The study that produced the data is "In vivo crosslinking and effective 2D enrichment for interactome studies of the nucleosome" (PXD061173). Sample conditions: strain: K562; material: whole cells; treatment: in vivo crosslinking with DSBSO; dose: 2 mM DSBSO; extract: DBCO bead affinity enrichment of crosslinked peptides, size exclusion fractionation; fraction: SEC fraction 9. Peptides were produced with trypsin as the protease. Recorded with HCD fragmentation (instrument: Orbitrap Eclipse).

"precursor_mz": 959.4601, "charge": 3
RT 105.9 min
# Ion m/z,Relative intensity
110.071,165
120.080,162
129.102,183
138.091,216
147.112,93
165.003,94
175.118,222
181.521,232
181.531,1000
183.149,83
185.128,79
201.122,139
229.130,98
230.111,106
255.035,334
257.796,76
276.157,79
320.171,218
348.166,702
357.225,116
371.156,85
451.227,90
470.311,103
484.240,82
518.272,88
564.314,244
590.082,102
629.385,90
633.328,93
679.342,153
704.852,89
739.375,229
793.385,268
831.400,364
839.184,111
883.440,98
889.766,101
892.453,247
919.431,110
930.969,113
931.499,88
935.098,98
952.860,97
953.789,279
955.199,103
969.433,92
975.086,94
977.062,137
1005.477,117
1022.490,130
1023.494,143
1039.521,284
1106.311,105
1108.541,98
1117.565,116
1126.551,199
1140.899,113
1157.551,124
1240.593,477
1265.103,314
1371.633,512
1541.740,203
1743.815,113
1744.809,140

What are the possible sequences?
1. (-17.03)-QVHPDTGISSKAMGIMNSFVNDIFER (99%)

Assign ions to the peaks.
110.071 = imm. H, 120.080 = imm. F, 175.118 = y1, 201.122 = internal IS, 320.171 = a3, 348.166 = b3, 371.156 = internal PDTG, 451.227 = y3, 484.240 = internal PDTGI, 564.314 = y4, 679.342 = y5, 793.385 = y6, 831.400 = b8, 892.453 = y7, 919.431 = b18++, 953.789 = precursor-NH3+++, 1022.490 = y8-NH3, 1023.494 = y18++, 1039.521 = y8, 1108.541 = y20++, 1126.551 = y9, 1240.593 = y10, 1265.103 = y23++, 1371.633 = y11, 1541.740 = y13, 1743.815 = y15, 1744.809 = y15 iso1

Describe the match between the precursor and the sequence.
The m/z calculates to 959.4617, so the error is -1.7 ppm.